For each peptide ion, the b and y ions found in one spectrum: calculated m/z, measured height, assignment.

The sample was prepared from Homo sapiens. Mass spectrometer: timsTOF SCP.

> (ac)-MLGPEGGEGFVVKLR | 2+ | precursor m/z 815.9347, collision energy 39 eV
287.142,100 "b2"
288.203,70 "y2"
344.164,49 "b3"
416.298,24 "y3"
441.217,24 "b4"
515.366,91 "y4"
614.435,37 "y5"
627.281,30 "b6"
684.302,28 "b7"
761.503,30 "y6"
818.525,32 "y7"
947.567,22 "y8"
1004.589,34 "y9"
1061.610,24 "y10"
1287.706,22 "y12"

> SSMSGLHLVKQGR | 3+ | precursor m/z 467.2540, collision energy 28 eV
350.658,80 "b7 2+"
350.727,48 "y6 2+"
360.199,21 "y3"
419.256,85 "y7 2+"
488.294,39 "y4"
504.309,72 "y9 2+"
547.825,100 "y10 2+"
587.362,81 "y5"
613.345,56 "y11 2+"
656.861,28 "y12 2+"
700.446,54 "y6"
837.505,15 "y7"

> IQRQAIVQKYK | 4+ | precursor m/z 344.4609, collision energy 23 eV
310.176,100 "y2"
438.271,71 "y3"
566.330,28 "y4"
597.347,47 "b5"
665.398,28 "y5"

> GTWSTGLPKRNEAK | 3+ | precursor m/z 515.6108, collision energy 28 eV
218.150,19 "y2"
309.172,21 "y5 2+"
345.156,29 "b3"
421.746,43 "y7 2+"
506.799,34 "y9 2+"
557.322,33 "y10 2+"
600.838,100 "y11 2+"
617.337,19 "y5"
664.341,45 "b12 2+"
693.878,63 "y12 2+"
699.860,25 "b13 2+"
745.432,23 "y6"
842.484,30 "y7"
955.568,11 "y8"
1012.590,12 "y9"